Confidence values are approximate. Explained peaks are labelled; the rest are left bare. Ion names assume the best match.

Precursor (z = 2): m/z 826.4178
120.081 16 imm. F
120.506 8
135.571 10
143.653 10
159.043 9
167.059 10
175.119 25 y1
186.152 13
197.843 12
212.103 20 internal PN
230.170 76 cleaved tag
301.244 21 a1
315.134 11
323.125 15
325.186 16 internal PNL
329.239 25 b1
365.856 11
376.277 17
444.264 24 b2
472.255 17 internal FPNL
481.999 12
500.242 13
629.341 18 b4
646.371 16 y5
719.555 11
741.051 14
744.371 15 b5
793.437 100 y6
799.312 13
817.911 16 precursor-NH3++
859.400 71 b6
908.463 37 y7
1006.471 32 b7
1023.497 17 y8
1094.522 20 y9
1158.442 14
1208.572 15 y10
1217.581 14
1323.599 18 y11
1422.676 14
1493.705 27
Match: [TMT6plex]-VN[Deamidated]NADDFPNLFR
Confidence: firm
Calculated monoisotopic mass: 1650.8205 Da
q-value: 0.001
Source protein: Acetyl-CoA carboxylase 1 (ACACA, A0A8C0RX08)
Organism: Canis lupus
Observed mass: 1650.821 Da
Order not shown by the fragments: P8-F11

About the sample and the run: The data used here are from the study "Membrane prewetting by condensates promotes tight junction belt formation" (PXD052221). Sample source (organism): Canis lupus familiaris. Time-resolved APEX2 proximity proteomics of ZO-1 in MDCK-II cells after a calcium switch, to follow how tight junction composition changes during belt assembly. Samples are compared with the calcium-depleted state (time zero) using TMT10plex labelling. The sample: strain: MDCK-II. Enzyme used for proteolysis: trypsin. The instrument in this experiment was Orbitrap Fusion Lumos.